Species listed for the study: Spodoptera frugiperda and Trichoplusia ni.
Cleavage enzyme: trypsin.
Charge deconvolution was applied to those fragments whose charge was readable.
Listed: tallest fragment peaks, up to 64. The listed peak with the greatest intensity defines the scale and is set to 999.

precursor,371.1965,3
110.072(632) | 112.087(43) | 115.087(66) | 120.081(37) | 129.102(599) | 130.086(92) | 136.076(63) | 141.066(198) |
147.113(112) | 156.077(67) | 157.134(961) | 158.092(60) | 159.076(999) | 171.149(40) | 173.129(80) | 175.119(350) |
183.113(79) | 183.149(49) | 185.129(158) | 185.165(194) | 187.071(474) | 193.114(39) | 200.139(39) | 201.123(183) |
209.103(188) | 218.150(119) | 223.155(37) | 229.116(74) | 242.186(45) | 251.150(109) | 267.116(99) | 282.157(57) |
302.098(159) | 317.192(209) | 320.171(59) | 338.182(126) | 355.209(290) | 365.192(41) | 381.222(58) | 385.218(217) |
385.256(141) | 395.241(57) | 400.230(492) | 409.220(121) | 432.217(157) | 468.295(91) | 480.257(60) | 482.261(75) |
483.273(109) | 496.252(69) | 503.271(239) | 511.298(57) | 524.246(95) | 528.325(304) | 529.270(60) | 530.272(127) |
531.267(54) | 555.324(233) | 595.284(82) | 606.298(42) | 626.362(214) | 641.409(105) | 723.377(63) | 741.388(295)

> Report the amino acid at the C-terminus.
The residue is lysine (K).

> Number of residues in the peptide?
Peptide length = 11 residues.

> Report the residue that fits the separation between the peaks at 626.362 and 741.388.
The residue matching the gap of 115.026 is aspartate (D), residue mass 115.027.

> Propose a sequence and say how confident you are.
ALDADASLHAK, probability 99%

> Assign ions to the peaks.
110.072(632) Imm-H | 112.087(43) n/a | 115.087(66) n/a | 120.081(37) n/a | 129.102(599) y1-H2O | 130.086(92) y1-NH3 | 136.076(63) n/a | 141.066(198) n/a |
147.113(112) y1 | 156.077(67) n/a | 157.134(961) a2 | 158.092(60) n/a | 159.076(999) n/a | 171.149(40) n/a | 173.129(80) n/a | 175.119(350) n/a |
183.113(79) n/a | 183.149(49) n/a | 185.129(158) b2 | 185.165(194) n/a | 187.071(474) n/a | 193.114(39) n/a | 200.139(39) y2-H2O | 201.123(183) y2-NH3 |
209.103(188) n/a | 218.150(119) y2 | 223.155(37) n/a | 229.116(74) n/a | 242.186(45) n/a | 251.150(109) n/a | 267.116(99) n/a | 282.157(57) n/a |
302.098(159) int. DAD | 317.192(209) n/a | 320.171(59) n/a | 338.182(126) y3-NH3 | 355.209(290) y3 | 365.192(41) precursor-H2O+++ | 381.222(58) n/a | 385.218(217) n/a |
385.256(141) n/a | 395.241(57) n/a | 400.230(492) n/a | 409.220(121) int. ASLH | 432.217(157) n/a | 468.295(91) y4 | 480.257(60) n/a | 482.261(75) n/a |
483.273(109) n/a | 496.252(69) n/a | 503.271(239) n/a | 511.298(57) n/a | 524.246(95) n/a | 528.325(304) n/a | 529.270(60) n/a | 530.272(127) n/a |
531.267(54) n/a | 555.324(233) y5 | 595.284(82) n/a | 606.298(42) n/a | 626.362(214) y6 | 641.409(105) n/a | 723.377(63) y7-H2O | 741.388(295) y7

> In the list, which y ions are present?
y1, y2, y3, y4, y5, y6 and y7.